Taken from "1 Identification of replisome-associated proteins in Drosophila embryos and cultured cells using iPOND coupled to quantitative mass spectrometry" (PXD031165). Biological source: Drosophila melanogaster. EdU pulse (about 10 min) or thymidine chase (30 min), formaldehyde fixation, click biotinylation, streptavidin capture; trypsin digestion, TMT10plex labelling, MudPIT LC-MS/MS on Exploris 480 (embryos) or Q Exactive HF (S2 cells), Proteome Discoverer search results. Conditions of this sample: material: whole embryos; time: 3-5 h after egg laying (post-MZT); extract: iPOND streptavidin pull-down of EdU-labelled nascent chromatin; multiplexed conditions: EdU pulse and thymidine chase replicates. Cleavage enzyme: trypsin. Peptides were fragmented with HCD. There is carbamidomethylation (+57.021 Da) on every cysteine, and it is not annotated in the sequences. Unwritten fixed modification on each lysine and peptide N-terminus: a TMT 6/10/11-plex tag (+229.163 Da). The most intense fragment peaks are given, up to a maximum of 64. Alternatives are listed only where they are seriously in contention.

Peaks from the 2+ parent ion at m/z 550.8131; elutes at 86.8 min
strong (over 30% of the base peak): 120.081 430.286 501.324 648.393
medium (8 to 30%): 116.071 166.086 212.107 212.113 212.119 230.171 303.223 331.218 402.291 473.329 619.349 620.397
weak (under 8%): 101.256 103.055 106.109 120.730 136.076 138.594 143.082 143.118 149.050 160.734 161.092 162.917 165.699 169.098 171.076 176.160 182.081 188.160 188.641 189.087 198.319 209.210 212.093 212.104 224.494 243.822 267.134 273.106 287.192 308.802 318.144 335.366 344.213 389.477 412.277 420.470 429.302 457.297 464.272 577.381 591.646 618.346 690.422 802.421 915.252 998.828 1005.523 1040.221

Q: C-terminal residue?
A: F (phenylalanine).

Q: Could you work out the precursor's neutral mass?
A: 1099.612 Da. Working: subtract the proton mass 1.00728 from the m/z, then multiply by 2.

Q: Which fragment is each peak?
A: y1 at 166.086, y2 at 267.134, b1 at 331.218, b2 at 430.286, b3 at 501.324, b4 at 648.393, b2-H2O at 412.277, a1 at 303.223, a2 at 402.291, a3 at 473.329, a4 at 620.397, internal ST-CO at 161.092, internal ST-H2O at 171.076, internal ST at 189.087, F immonium at 120.081, whole tag at 230.171

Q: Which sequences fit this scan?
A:
1. TVAFVSTF (confidence 95%)

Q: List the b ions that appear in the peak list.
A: b1, b2, b3 and b4.